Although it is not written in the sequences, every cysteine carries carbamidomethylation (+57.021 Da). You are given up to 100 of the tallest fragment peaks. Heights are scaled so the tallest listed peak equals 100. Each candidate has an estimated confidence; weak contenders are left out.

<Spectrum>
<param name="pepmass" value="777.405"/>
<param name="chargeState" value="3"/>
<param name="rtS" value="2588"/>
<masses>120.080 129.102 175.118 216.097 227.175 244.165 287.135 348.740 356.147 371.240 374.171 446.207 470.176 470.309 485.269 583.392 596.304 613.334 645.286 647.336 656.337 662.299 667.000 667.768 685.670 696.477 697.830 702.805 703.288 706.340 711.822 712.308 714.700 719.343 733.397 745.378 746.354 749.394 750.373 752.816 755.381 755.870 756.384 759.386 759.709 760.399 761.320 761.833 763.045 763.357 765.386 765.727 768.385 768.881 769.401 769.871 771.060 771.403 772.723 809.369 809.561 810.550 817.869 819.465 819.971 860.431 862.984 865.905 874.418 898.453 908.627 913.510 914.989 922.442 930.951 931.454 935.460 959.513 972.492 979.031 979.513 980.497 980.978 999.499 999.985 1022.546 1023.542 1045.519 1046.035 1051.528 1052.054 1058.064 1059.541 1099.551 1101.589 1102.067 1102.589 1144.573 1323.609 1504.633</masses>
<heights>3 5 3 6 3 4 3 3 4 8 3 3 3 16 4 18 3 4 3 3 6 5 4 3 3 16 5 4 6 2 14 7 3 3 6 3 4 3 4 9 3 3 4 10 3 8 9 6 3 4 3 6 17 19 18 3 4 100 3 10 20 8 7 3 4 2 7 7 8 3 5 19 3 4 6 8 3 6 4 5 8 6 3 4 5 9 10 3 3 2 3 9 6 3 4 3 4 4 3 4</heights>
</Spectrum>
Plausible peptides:
- QSASMTSDNADDKAVIILVPVR | 99%
Modified residues: none
Chemical formula: C98H168N28O35S
Backbone bonds with an ion: 14 of 21
Neutral mass: 2329.193 Da
Order taken from the database: D8-A14, P20-V21
Annotation:
parent-H2O(3+): 771.40
y(7): 809.56
y(17)(2+): 913.51
y(5): 583.39
y(4): 470.31
y(6): 696.48
b(16)-NH3(2+): 809.37
y(20)(2+): 1058.06
b(15)-NH3(2+): 752.82
b(15)(2+): 761.32
y(19)(2+): 1022.55
y(3): 371.24
b(18)(2+) 13C: 931.45
b(17)(2+): 874.42
y(16)(2+): 862.98
b(16)(2+): 817.87
b(17)-NH3(2+): 865.91
b(2): 216.10
b(18)(2+): 930.95
b(14)-NH3(2+): 703.29
b(19)(2+): 980.50
y(18)(2+): 979.03
y(8): 908.63
b(18)-NH3(2+): 922.44
b(15)-NH3: 1504.63
y(21)(2+): 1101.59
y(15)(2+) 13C: 819.97
b(3): 287.14
internal-II: 227.18
b(4): 374.17
y(1): 175.12
b(13)-NH3(2+): 667.77
y(6)(2+): 348.74
y(15)(2+): 819.47

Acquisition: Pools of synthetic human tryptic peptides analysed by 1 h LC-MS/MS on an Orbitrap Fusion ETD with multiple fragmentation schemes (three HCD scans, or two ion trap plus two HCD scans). The sample: run type: standard. Fragmentation = HCD. Source: synthetic peptides.